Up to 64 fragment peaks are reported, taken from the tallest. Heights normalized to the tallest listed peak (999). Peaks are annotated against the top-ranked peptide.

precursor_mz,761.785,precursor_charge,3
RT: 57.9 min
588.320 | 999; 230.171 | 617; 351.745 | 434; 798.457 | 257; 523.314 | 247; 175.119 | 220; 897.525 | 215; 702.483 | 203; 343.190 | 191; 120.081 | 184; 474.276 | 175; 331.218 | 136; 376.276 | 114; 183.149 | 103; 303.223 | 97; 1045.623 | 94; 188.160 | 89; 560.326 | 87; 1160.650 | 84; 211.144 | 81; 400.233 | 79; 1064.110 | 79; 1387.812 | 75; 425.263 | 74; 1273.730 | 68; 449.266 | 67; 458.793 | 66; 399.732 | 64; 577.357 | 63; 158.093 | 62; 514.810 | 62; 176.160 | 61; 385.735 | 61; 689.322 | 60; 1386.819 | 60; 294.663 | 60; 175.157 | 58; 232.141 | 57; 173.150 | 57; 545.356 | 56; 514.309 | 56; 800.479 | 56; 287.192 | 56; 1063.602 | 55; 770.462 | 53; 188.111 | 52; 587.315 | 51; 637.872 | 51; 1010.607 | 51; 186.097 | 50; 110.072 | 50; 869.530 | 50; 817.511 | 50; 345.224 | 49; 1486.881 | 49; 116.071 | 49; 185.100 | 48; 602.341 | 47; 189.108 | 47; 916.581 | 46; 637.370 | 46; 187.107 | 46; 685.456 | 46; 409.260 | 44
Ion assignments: y1+ = 175.119, y2+ = 232.141, y3+ = 345.224, y4+ = 702.483, y4++ = 351.745, y5+ = 817.511, y5++ = 409.260, y6+ = 916.581, y6++ = 458.793, y7+ = 1045.623, y7++ = 523.314, y8+ = 1160.650, y9+ = 1273.730, y9++ = 637.370, y10+ = 1386.819, b1+ = 331.218, b2+ = 474.276, b3+ = 588.320, b5+ = 798.457, b6+ = 897.525, b7+ = 1010.607, y1-NH3+ = 158.093, y4-NH3+ = 685.456, y5-NH3+ = 800.479, y7-H2O++ = 514.309, a1+ = 303.223, a3+ = 560.326, a5+ = 770.462, a6+ = 869.530, int(PL-CO) = 183.149, int(PL) = 211.144, cleaved tag = 230.171, y7-H2O++ 13C = 514.810, y9++ 13C = 637.872, y10+ 13C = 1387.812
Candidate sequences:
* [TMT6plex]-TE[Methyl]NPLVLIDEVDK[TMT6plex]IGR - good, 90%
Formula: C96[13C]8H177N23[15N]2O31
Intensity explained: 72%
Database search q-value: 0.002
Source protein: Lon protease homolog, mitochondrial (Lonp1, Q8CGK3)
Residues: 571-586
Organism: Mus musculus

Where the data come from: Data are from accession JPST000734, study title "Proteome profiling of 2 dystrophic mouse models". This one is from Mus musculus. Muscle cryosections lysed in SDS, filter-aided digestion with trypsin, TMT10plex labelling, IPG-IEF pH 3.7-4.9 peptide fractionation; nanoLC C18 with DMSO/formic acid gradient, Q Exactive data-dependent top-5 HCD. The sample: strain: C57BL/6 background; material: tibialis anterior muscle; health: mixed: healthy and Duchenne muscular dystrophy models; time: 16 weeks of age; multiplexed genotypes: wild type, mdx, mdx52 (3 mice each); fraction: IEF fraction 62. Proteins were digested with trypsin. Precursors were fragmented using HCD; instrument: Q Exactive.